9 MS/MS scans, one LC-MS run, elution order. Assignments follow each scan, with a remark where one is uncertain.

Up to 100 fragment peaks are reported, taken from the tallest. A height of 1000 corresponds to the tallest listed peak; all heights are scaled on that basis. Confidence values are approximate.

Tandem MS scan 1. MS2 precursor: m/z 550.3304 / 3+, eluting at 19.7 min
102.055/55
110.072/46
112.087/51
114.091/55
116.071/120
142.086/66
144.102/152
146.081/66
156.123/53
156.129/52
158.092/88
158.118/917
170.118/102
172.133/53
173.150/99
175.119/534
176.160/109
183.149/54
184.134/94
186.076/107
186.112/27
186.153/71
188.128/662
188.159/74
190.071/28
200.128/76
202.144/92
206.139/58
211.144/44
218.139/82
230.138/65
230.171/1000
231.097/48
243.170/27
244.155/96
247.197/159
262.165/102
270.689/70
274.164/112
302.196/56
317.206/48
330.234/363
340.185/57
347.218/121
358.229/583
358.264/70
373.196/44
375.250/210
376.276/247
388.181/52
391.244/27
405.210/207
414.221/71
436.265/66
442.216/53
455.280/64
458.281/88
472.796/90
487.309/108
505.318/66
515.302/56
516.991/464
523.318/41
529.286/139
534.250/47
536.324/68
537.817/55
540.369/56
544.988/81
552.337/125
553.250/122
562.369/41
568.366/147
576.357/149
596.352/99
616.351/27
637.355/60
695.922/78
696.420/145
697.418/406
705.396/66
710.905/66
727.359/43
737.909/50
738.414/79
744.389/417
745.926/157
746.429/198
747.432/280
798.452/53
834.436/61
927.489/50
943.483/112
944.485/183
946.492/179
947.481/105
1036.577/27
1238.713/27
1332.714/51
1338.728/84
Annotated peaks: 102.06 Imm-E, 230.17 cleaved tag, 244.16 y2-H2O^2, 358.26 y1-H2O, 376.28 y1, 458.28 b1, 472.80 b3^2, 487.31 y2-H2O, 505.32 y2, 576.36 y3, 596.35 y6^2, 637.36 b6^2, 705.40 y4, 834.44 y5
ID: (tmt)-K(succ)K(tmt)EEAEK(tmt)
ID confidence: weak
Observed mass: 1647.969 Da

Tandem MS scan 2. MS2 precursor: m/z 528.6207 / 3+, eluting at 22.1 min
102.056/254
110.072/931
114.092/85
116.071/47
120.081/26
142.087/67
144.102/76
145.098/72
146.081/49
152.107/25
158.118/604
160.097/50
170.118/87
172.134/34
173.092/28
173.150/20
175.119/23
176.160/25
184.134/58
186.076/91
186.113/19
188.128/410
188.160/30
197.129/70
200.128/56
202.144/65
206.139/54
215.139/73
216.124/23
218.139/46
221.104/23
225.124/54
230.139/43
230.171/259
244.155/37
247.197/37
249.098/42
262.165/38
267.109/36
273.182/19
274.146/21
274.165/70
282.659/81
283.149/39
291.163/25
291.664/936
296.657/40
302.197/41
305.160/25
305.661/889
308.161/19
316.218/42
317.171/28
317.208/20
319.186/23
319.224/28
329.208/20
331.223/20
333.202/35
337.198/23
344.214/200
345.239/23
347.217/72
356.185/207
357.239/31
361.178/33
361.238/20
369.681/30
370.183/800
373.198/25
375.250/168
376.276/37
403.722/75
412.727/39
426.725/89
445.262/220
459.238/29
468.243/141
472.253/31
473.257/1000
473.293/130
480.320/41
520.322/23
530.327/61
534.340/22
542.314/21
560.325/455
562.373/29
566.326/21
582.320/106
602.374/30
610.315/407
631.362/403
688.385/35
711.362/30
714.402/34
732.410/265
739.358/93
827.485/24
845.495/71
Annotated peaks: 102.06 Imm-E, 110.07 Imm-H, 145.10 int TA-CO, 173.09 int TA, 197.13 int LT-H2O, 215.14 int LT, 230.17 cleaved tag, 249.10 int EH-H2O, 267.11 int EH, 296.66 b3-H2O^2, 305.66 b3^2, 316.22 a1, 344.21 b1, 361.18 b4-H2O^2, 370.18 b4^2, 376.28 y1, 426.73 b5^2, 445.26 a2, 468.24 b6-H2O^2, 473.26 b2, 473.29 y2, 542.31 y3-H2O, 560.33 y3, 582.32 a3, 610.32 b3, 631.36 y4, 711.36 a4, 714.40 y5-H2O, 732.41 y5, 739.36 b4, 827.49 y6-H2O, 845.50 y6
ID: (tmt)-NEHELTASD(-h2o)K(tmt)
ID confidence: strong
Modified residues: a TMT 6/10/11-plex tag on the N-terminus, dehydration on D9 and a TMT 6/10/11-plex tag on K10; Matched intensity: 60%; Protein match: Titin (Ttn, A2ASS6); Observed mass: 1582.840 Da; Stretches of unproven order: none

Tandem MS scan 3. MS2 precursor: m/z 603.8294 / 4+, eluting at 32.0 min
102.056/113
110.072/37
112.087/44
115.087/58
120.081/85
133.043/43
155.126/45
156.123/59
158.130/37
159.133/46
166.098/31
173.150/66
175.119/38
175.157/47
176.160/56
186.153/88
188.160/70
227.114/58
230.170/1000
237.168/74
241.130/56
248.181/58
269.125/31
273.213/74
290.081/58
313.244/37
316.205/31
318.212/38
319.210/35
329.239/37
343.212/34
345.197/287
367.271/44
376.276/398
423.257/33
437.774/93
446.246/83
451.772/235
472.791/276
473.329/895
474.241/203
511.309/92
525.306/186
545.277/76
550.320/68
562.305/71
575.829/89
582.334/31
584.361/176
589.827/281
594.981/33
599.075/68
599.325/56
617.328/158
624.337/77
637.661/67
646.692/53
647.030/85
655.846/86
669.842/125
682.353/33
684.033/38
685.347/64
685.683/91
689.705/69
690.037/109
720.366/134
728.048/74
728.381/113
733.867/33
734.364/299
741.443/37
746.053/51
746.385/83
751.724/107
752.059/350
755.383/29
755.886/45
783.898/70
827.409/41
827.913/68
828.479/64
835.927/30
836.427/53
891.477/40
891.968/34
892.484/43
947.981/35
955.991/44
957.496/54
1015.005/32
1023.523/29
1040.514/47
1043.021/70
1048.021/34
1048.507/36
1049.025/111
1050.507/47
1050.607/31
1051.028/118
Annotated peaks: 102.06 Imm-E, 112.09 Imm-R-NH3, 120.08 Imm-F, 133.04 Imm-C(cam), 230.17 cleaved tag, 237.17 y2^2, 290.08 int EC(cam), 343.21 int VSR, 345.20 b1, 376.28 y1, 423.26 y5^2, 446.25 a2, 451.77 b4^2, 472.79 y6^2, 473.33 y2, 474.24 b2, 525.31 b5^2, 545.28 b3, 584.36 y3-H2O, 589.83 b6^2, 599.08 precursor-H2O^4, 599.33 precursor-NH3^4, 617.33 y8^2, 646.69 y12^3, 647.03 y12^3+i, 669.84 b7^2, 689.71 y13^3, 690.04 y13^3+i, 734.36 b8^2, 741.44 y4-NH3, 746.39 y10-H2O^2, 755.38 y10^2, 755.89 y10^2+i, 783.90 b9^2, 827.41 b10^2, 827.91 b10^2+i, 828.48 y5-NH3
ID: (tmt)-DEAK(tmt)FEC(cam)EVSREPK(tmt) via the M+1 peak
ID confidence: very strong
Modified residues: a TMT 6/10/11-plex tag on the N-terminus, a TMT 6/10/11-plex tag on K4, carbamidomethylation on C7 and a TMT 6/10/11-plex tag on K14; Matched intensity: 61%; Protein match: Titin (Ttn, A2ASS6); Observed mass: 2411.288 Da (M+1 peak); Stretches of unproven order: R11-E12

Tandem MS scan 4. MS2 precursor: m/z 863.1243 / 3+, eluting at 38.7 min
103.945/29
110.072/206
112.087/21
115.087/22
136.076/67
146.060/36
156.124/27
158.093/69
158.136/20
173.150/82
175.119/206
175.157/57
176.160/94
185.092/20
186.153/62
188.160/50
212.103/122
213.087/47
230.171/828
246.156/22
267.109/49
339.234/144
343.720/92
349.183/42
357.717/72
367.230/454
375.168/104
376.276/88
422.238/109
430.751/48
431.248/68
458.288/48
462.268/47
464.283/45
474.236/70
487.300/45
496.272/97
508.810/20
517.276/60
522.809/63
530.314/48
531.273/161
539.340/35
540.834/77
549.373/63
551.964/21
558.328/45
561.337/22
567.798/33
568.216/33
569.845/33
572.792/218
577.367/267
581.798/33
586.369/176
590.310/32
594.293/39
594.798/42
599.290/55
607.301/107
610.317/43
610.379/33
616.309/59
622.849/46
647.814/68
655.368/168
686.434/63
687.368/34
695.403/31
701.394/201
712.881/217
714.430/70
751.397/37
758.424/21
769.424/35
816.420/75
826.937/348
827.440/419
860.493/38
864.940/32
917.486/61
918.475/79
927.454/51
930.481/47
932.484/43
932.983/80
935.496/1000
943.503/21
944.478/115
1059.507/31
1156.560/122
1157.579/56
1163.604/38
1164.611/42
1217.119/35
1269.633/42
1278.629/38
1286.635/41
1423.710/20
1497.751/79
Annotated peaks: 110.07 Imm-H, 112.09 Imm-R-NH3, 136.08 Imm-Y, 158.09 y1-NH3, 175.12 y1, 230.17 cleaved tag, 339.23 a1, 349.18 y3, 367.23 b1, 375.17 int PNY, 462.27 y4, 474.24 int PNYV, 496.27 b2, 540.83 b5^2, 561.34 y5, 610.32 b3, 655.37 b8^2, 712.88 b9^2, 769.42 b10^2, 826.94 b11^2, 827.44 b11^2+i, 917.49 y8-H2O, 918.48 y8-NH3, 932.48 b13^2, 932.98 y15^2, 935.50 y8, 1163.60 y10, 1164.61 y10+i, 1278.63 y11
ID: (tmt)-HENLK(tmt)GGDDLDPNYVLSSR
ID confidence: very strong
Modified residues: a TMT 6/10/11-plex tag on the N-terminus and a TMT 6/10/11-plex tag on K5; Matched intensity: 53%; Protein match: Creatine kinase M-type (Ckm, P07310); Observed mass: 2586.351 Da; Stretches of unproven order: G6-D8, P12-N13

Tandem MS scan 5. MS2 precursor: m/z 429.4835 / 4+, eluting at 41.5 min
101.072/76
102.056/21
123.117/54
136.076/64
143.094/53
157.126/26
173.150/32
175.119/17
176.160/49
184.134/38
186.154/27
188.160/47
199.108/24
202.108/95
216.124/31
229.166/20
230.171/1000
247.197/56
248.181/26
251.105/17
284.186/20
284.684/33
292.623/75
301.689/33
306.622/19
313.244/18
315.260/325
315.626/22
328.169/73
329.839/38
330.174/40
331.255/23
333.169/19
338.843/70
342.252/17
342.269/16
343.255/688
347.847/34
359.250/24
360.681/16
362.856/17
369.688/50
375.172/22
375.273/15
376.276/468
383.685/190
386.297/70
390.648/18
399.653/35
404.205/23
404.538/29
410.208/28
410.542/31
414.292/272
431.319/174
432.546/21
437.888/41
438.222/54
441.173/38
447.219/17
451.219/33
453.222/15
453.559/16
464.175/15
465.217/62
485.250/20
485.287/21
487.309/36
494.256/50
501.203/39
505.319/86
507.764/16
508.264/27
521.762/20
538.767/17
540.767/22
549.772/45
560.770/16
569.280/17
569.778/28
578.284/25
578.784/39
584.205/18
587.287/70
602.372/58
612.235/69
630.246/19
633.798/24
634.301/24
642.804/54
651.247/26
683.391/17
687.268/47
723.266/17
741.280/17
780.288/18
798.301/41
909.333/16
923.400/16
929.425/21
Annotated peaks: 101.07 Imm-Q, 102.06 Imm-E, 136.08 Imm-Y, 230.17 cleaved tag, 301.69 y3^2, 315.26 a1, 343.26 b1, 359.25 y1-NH3, 376.28 y1, 386.30 a2, 414.29 b2, 487.31 y2-H2O, 505.32 y2, 549.77 y7-H2O^2, 578.28 y8-H2O^2, 587.29 y8^2, 602.37 y3, 642.80 y9-NH3^2, 929.43 b6
ID: (tmt)-LAQGEYIAPEK(tmt), carrying a calcium ion in place of two protons (+37.947 Da) at an undetermined site
ID confidence: strong
Observed mass: 1713.905 Da

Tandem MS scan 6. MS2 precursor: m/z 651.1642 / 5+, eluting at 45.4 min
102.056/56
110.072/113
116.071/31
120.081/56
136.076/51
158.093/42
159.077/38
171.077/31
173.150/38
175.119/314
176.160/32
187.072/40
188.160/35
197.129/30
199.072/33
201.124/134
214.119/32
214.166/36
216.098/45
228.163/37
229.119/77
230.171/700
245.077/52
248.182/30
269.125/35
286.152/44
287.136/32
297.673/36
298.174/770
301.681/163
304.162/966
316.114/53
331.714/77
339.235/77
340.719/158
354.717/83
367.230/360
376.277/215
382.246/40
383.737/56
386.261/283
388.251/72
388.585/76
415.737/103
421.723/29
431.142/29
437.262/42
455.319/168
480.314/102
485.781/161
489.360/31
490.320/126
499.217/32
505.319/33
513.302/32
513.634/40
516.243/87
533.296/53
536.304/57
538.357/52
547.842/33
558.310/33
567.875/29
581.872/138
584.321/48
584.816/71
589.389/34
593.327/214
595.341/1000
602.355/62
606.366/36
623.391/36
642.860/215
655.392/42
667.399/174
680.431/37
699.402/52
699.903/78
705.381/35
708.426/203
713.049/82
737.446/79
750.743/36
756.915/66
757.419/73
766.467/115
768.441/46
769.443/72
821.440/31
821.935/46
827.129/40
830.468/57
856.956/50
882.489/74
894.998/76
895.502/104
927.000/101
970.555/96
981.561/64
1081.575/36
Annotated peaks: 102.06 Imm-E, 110.07 Imm-H, 158.09 y1-NH3, 159.08 int DA-CO, 175.12 y1, 187.07 int DA, 201.12 int LD-CO, 214.12 int VN, 216.10 int NT, 229.12 int LD, 230.17 cleaved tag, 245.08 int ED, 286.15 y2-H2O, 287.14 y2-NH3, 298.17 b3^2, 304.16 y2, 316.11 int DAE, 339.24 a1, 354.72 b4^2, 367.23 b1, 388.25 b6^3, 388.59 b6^3+i, 431.14 int DAED, 437.26 b7^3, 455.32 int PK(tmt), 480.31 b2, 485.78 y6^2, 499.22 y4-NH3, 513.30 b9^3, 513.63 b9^3+i, 516.24 y4, 536.30 y7^2, 581.87 b6^2, 584.32 y8-H2O^2, 584.82 y8-NH3^2, 593.33 y8^2, 595.34 b3, 602.36 int PK(tmt)M(ox), 642.86 y9^2, 655.39 b7^2, 667.40 int PK(tmt)PD, 680.43 a4, 699.40 y10^2, 699.90 y10^2+i, 708.43 b4, 756.92 y11^2, 757.42 y11^2+i, 769.44 b9^2, 821.44 y12^2, 821.94 y12^2+i, 830.47 int PK(tmt)M(ox)LD, 856.96 y13^2, 927.00 b12^2, 970.56 y6, 1081.58 b15-NH3^2
ID: (tmt)-HLDIPK(tmt)M(ox)LDAEDIVNTPK(tmt)PDER via the M+2 peak
ID confidence: very strong
Modified residues: a TMT 6/10/11-plex tag on the N-terminus, a TMT 6/10/11-plex tag on K6, oxidation on M7 and a TMT 6/10/11-plex tag on K18; Matched intensity: 73%; Protein match: Alpha-actinin-2 (Actn2, Q9JI91); Observed mass: 3250.785 Da (M+2 peak); Stretches of unproven order: P5-K6, L8-D9, P17-K18, P19-D20

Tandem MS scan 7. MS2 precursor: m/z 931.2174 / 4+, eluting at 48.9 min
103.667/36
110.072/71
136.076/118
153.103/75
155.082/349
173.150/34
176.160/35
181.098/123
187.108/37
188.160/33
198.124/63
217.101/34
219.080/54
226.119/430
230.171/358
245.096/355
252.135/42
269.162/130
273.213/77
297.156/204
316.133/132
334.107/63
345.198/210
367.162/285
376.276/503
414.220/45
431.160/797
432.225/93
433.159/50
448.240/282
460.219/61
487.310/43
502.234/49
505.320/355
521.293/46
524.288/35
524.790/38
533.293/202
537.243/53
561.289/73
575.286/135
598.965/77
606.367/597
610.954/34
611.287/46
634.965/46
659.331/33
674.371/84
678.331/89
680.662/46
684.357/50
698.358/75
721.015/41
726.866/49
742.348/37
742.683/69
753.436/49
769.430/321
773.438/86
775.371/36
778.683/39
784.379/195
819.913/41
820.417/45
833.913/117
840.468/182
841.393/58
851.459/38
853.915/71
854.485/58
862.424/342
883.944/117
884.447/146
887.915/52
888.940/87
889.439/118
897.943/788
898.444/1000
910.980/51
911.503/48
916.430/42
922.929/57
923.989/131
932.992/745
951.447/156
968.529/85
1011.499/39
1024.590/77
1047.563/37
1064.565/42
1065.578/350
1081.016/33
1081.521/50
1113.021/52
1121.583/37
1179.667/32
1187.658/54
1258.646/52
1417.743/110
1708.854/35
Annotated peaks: 110.07 Imm-H, 136.08 Imm-Y, 226.12 int GAP, 230.17 cleaved tag, 297.16 int PGAA, 316.13 int APM(ox), 334.11 int M(ox)AD, 345.20 b1, 376.28 y1, 431.16 int PM(ox)AD, 460.22 int PGAAY, 487.31 y2-H2O, 505.32 y2, 524.29 y8-H2O^2, 524.79 y8-H2O^2+i, 533.29 y8^2, 606.37 y3, 610.95 b14^3, 611.29 b14^3+i, 769.43 y4, 840.47 y5, 910.98 y15^2, 911.50 y6, 951.45 b15^2, 968.53 y7, 1047.56 y8-H2O, 1065.58 y8
ID: (tmt)-DC(cam)FIVYQGH(ox)HGDVGAPM(ox)ADVILPGAAYTEK(tmt)
ID confidence: very weak
Next best: (tmt)-DC(cam)FIVYQGHH(ox)GDVGAPM(ox)ADVILPGAAYTEK(tmt) (very weak)
The fragments leave the site open.
Observed mass: 3720.840 Da

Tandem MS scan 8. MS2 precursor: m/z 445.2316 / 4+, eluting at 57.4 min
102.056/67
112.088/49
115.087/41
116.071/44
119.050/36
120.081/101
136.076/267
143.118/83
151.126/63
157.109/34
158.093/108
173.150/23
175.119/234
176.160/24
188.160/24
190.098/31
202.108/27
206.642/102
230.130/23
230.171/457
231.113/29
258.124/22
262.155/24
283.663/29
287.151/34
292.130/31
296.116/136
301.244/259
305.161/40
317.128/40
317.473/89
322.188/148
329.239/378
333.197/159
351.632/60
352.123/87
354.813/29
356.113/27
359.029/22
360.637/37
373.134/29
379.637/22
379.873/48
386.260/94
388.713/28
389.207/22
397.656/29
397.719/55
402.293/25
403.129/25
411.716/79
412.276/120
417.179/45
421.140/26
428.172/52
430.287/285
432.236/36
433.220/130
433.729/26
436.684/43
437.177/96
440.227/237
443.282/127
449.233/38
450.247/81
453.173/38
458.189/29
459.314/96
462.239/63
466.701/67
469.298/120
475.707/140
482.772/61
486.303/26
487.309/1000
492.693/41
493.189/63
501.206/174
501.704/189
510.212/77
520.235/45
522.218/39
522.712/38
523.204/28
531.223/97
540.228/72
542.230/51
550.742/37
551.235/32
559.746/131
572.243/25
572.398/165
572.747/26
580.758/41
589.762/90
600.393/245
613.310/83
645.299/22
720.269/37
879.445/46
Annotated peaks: 102.06 Imm-E, 112.09 Imm-R-NH3, 120.08 Imm-F, 136.08 Imm-Y, 157.11 y1-H2O, 158.09 y1-NH3, 175.12 y1, 230.17 cleaved tag, 292.13 int YQ, 301.24 a1, 305.16 y2-NH3, 322.19 y2, 329.24 b1, 402.29 a2, 412.28 b2-H2O, 430.29 b2, 432.24 y3-H2O, 433.22 y3-NH3, 450.25 y3, 459.31 a3, 466.70 y7-H2O^2, 469.30 b3-H2O, 475.71 y7^2, 487.31 b3, 531.22 y8-H2O^2, 540.23 y8^2, 572.40 a4, 580.76 y9-H2O^2, 589.76 y9^2, 600.39 b4, 613.31 y4
ID: (tmt)-VTGLVEGLEYQFR with a calcium ion in place of two protons (+37.947 Da) (unlocalised)
ID confidence: strong
Protein match: Titin (Ttn, A2ASS6); Observed mass: 1776.897 Da

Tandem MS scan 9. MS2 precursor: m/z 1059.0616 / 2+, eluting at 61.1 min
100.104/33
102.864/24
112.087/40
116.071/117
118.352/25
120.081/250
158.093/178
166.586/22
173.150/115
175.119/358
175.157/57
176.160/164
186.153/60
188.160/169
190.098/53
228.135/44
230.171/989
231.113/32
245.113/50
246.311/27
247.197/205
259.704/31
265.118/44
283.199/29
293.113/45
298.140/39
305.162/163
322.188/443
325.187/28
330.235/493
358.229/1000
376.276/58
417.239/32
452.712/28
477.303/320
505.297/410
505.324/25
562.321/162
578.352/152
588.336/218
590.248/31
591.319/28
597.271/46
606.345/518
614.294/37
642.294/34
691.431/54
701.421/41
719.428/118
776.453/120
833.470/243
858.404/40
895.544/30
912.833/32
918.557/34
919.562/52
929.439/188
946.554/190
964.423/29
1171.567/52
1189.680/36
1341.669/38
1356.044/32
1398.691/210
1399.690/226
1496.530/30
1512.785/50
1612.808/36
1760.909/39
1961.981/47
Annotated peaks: 112.09 Imm-R-NH3, 120.08 Imm-F, 158.09 y1-NH3, 175.12 y1, 228.14 int IGG, 230.17 cleaved tag, 245.11 int TE(me), 265.12 int YE-CO, 293.11 int YE, 305.16 y2-NH3, 322.19 y2, 330.24 a1, 358.23 b1, 477.30 a2, 505.30 b2, 578.35 a3, 588.34 b3-H2O, 597.27 y4-NH3, 606.35 b3, 614.29 y4, 691.43 a4, 701.42 b4-H2O, 719.43 b4, 776.45 b5, 833.47 b6, 858.40 y6, 918.56 a7, 929.44 y7, 946.55 b7, 1171.57 y9, 1341.67 y11, 1398.69 y12, 1399.69 y12+i, 1612.81 y14
ID: (tmt)-QFTIGGLLEATE(me)YEFR
ID confidence: strong
Modified residues: a TMT 6/10/11-plex tag on the N-terminus and methylation on E12; Matched intensity: 79%; Protein match: Titin (Ttn, A2ASS6); Observed mass: 2116.109 Da; Stretches of unproven order: L8-E9, T11-E12, Y13-E14

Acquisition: Sample source (organism): Mus musculus. Sample details: strain: C57BL/6 background; material: tibialis anterior muscle; health: mixed: healthy and Duchenne muscular dystrophy models; time: 16 weeks of age; multiplexed genotypes: wild type, mdx, mdx52 (3 mice each); fraction: IEF fraction 54. Digestion enzyme: trypsin. Peptides were fragmented with HCD and the spectra were recorded on Q Exactive.